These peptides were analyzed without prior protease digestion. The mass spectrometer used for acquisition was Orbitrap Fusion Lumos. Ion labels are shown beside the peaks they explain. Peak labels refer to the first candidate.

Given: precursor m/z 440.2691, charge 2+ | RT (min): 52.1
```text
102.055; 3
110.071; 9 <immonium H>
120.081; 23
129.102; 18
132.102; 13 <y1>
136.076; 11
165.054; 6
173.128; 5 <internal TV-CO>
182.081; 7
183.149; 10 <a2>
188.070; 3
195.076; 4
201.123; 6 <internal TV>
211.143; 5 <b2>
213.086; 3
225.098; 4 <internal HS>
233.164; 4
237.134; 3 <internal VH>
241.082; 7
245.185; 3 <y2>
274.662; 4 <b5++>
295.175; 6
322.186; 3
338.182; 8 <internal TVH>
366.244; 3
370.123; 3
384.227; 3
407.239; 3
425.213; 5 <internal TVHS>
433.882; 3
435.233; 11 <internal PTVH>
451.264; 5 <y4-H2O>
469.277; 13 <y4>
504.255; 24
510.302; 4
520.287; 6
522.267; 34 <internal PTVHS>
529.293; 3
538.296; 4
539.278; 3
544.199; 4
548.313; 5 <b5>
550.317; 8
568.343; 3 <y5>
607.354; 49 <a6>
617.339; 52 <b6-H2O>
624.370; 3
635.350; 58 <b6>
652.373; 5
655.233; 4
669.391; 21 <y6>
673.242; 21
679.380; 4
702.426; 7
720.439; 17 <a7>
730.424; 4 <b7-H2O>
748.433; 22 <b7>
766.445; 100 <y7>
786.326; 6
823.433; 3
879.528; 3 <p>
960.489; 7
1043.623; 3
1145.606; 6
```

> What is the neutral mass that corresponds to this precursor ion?
Using (m/z − 1.00728) × 2, the mass is 878.524 Da.

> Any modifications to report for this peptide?
No modification to report.

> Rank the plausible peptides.
LPTVHSII
Reliability: 0.99
Other possibilities: nothing close

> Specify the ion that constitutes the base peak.
mz=766.445; ion=y7; description=the last 7 residues (PTVHSII), charge 1+

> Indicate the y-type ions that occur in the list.
y1, y2, y4, y5, y6 and y7.